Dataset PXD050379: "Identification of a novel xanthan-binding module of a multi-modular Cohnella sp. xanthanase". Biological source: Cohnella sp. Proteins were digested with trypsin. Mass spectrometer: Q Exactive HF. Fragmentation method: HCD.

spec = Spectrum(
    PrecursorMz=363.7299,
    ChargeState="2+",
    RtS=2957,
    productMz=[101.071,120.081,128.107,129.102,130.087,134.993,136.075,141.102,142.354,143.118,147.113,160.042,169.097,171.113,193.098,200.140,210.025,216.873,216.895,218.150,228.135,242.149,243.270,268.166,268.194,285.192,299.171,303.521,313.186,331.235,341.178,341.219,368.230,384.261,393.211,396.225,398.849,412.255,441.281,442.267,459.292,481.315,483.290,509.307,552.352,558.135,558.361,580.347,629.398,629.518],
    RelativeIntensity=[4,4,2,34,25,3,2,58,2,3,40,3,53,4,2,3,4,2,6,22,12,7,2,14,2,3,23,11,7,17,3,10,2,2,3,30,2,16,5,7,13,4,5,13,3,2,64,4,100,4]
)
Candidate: PAVQLAK - very strong, 99%
Elemental formula: C33H59N9O9; Monoisotopic mass: 725.4436 Da; Intensity explained: 90%; Bond coverage: 6 of 6; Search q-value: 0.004; Neutral mass: 725.445 Da; Order taken from the database: none
Assigned peaks: {"immonium Q": 101.071, "y1-H2O": 129.102, "y1-NH3": 130.087, "a2": 141.102, "internal AV-CO": 143.118, "y1": 147.113, "b2": 169.097, "internal AV": 171.113, "y2-H2O": 200.140, "y2": 218.150, "internal VQ": 228.135, "internal QL": 242.149, "b3": 268.166, "internal AVQ": 299.171, "internal QLA": 313.186, "y3": 331.235, "internal VQL": 341.219, "a4": 368.230, "b4": 396.225, "internal AVQL": 412.255, "y4-H2O": 441.281, "y4-NH3": 442.267, "y4": 459.292, "a5": 481.315, "b5": 509.307, "a6": 552.352, "y5": 558.361, "b6": 580.347, "y6": 629.398}